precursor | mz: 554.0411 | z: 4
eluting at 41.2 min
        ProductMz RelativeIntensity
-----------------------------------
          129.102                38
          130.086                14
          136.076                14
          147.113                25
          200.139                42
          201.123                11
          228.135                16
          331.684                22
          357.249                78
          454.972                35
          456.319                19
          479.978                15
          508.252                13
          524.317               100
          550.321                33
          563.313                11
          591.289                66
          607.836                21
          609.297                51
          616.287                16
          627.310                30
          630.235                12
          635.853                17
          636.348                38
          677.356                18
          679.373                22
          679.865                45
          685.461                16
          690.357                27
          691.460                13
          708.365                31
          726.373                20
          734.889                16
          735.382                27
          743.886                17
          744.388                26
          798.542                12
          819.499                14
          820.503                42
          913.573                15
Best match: EGKPGGTVESGN(deam)GEDLTKVPLK
How sure: 0.65
Runners-up: EGKPGGTVESGNGEDLTKVPLK isolated at M+1 [0.20]
Either deamidation, or the instrument picked a heavier isotope.
From protein: Lariat debranching enzyme (DBR1, Q9UK59)
Fragment assignments (top candidate):
m/z 147.113: y1
m/z 357.249: y3
m/z 456.319: y4
m/z 685.461: y6
m/z 798.542: y7
m/z 913.573: y8
m/z 550.321: y10 2+
m/z 607.836: y11 2+
m/z 636.348: y12 2+
m/z 679.865: y13 2+
m/z 744.388: y14 2+
m/z 627.310: b7
m/z 726.373: b8
m/z 129.102: y1-H2O
m/z 130.086: y1-NH3
m/z 735.382: y14-H2O 2+
m/z 508.252: b6-H2O
m/z 609.297: b7-H2O
m/z 708.365: b8-H2O
m/z 201.123: internal TV

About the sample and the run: The sample is from Homo sapiens. Digest: trypsin. Tandem mass spectra were obtained by HCD.